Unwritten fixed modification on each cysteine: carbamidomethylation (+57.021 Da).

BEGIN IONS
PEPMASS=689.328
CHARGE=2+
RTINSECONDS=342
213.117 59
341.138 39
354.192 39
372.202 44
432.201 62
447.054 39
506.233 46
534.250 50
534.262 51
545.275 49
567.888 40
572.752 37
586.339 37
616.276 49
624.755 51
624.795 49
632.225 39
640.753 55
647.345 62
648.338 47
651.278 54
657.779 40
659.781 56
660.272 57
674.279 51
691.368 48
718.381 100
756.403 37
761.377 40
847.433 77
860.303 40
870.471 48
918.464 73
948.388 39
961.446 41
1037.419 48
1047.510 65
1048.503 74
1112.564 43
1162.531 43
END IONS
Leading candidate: SKDEAEALYHSK - 99%
Elemental formula: C59H92N16O22
Calculated monoisotopic mass: 1376.6572 Da
Explained intensity: 30%
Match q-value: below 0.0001
Neutral mass: 1376.641 Da
Residues the ladder does not order: S1-K2, Y9-H10
Assigned peaks: 534.262: y4, 572.752: b10(2+), 616.276: b11(2+), 647.345: y5, 660.272: b6, 718.381: y6, 847.433: y7, 918.464: y8, 1047.510: y9, 1162.531: y10

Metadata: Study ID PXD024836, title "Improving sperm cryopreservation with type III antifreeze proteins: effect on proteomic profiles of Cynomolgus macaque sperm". Recorded for this sample: organism: Macaca fascicularis; material: sperm. The proteins had been digested by trypsin. Tandem mass spectra were obtained on timsTOF Pro.